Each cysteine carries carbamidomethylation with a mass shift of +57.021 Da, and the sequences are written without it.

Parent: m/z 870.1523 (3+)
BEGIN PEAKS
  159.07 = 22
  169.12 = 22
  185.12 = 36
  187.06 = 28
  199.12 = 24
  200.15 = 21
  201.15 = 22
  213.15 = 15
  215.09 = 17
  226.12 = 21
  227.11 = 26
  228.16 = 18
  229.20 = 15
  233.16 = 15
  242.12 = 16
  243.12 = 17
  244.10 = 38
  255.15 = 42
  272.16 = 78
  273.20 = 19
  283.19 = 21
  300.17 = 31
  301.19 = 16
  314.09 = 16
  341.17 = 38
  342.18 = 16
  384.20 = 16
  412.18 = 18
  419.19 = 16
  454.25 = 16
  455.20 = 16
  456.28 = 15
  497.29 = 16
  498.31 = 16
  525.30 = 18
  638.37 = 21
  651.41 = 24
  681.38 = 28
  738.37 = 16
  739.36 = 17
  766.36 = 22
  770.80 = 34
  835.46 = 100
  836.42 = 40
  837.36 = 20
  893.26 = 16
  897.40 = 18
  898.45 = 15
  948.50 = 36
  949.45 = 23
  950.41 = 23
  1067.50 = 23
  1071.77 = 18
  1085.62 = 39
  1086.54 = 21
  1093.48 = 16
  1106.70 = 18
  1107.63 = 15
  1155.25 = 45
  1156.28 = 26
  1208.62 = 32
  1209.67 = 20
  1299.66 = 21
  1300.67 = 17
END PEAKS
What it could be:
* WLPAGDALLQMITIHLPSPVTAQK[Label:13C(6)15N(2)] - 0.99
Modifications: a heavy SILAC label on K24; Chemical formula: C114[13C]6H194N28[15N]2O32S; Precursor error: +0.5 ppm; Cleavages seen: 11 of 23; Protein match: Elongation factor 2 (EEF2, P13639); Residues: 343-366; Precursor neutral mass: 2607.435 Da; Residues the ladder does not order: W1-L2, A4-G5, D6-L8, L9-I12, T13-I14, P19-A22, Q23-K24
Marked peaks: immonium W = 159.07, a_2+ = 272.16, y_2+ = 283.19, b_2+ = 300.17, a_5+ = 497.29, b_5+ = 525.30, y_6+ = 651.41, y_7+ = 738.37, y_22+++ = 770.80, y_8+ = 835.46, y_16++ = 893.26, y_9+ = 948.50, y_9+ iso1 = 949.45, y_10+ = 1085.62, y_10+ iso1 = 1086.54, y_21++ = 1106.70, y_22++ = 1155.25, y_12+ = 1299.66, y_12+ iso1 = 1300.67

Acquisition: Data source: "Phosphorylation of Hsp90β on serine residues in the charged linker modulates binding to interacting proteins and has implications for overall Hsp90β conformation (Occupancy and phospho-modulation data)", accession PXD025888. organism=Homo sapiens. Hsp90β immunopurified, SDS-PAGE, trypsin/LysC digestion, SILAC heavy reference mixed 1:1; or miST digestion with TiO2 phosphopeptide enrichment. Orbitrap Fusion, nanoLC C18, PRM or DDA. The peptides were measured on Orbitrap Fusion. Fragment masses are of low resolution, good to about 0.5 m/z.